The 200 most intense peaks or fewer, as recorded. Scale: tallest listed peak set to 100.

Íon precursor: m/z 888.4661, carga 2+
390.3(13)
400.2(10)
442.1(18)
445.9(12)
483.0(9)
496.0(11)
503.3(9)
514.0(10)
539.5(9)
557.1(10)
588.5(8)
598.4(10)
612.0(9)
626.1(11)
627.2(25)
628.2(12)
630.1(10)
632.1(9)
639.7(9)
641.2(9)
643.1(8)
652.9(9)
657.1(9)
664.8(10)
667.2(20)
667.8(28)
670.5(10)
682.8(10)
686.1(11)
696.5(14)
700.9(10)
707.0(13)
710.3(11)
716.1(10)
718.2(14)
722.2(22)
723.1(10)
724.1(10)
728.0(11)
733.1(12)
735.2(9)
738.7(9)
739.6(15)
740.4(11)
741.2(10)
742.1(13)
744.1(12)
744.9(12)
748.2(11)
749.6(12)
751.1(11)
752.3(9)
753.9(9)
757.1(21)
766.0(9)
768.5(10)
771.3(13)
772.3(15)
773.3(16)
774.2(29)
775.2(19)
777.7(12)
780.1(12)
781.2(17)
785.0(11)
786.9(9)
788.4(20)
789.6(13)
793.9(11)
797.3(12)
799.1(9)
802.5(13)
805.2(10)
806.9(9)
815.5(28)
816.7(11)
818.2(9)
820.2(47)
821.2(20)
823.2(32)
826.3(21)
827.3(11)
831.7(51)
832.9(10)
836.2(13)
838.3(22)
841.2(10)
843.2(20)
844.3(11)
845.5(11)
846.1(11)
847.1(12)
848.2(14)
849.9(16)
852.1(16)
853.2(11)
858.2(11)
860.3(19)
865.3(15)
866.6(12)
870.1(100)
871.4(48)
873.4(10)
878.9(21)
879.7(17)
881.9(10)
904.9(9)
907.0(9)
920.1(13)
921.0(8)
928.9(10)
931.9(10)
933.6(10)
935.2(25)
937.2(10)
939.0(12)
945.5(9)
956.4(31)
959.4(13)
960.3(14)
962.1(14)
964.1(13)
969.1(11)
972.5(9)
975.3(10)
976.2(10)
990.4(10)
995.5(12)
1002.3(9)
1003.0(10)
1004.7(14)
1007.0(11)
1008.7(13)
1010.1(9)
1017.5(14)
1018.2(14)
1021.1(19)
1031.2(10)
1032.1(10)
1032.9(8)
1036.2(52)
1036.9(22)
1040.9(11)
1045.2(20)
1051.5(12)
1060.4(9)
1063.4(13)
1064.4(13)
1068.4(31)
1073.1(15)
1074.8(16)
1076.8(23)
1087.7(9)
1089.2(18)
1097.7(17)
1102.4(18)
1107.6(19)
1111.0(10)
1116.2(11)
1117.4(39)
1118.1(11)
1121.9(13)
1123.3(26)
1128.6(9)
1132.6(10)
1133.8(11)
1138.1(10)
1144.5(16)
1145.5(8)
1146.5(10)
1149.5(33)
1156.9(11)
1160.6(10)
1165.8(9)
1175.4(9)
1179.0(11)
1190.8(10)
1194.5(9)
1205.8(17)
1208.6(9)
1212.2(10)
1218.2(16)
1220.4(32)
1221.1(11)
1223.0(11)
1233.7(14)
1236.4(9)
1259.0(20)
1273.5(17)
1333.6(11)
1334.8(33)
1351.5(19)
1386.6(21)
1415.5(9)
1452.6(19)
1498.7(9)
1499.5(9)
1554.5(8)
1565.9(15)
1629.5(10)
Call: IPLTMAITDGMEISVGK, 0.99
PTMs: none
Calculated mass: 1774.9209 Da
Share of listed intensity explained: 17%
Cleavages seen: 10 of 16
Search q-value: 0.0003
Precursor neutral mass: 1774.918 Da
Marked peaks: y10 at 1036.2; y16^2 at 831.7; y8 at 820.2; y11 at 1149.5; y12 at 1220.4; b8-H2O or y16-H2O^2 at 823.2; b9 at 956.4; b6 at 627.2; b7-H2O at 722.2; b13 at 1386.6; y8 M+1 at 821.2; y14 at 1452.6; y13 at 1351.5; b12 at 1273.5; b11 at 1144.5; b6 M+1 at 628.2; b10-H2O at 995.5; b7-H2O M+1 at 723.1; y5 at 503.3; b11 M+1 at 1145.5

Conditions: Digestion of the proteins employed trypsin. Fragment spectra were generated by CID and measured on Orbitrap Fusion Lumos. Fragment m/z values are accurate only to about 0.5.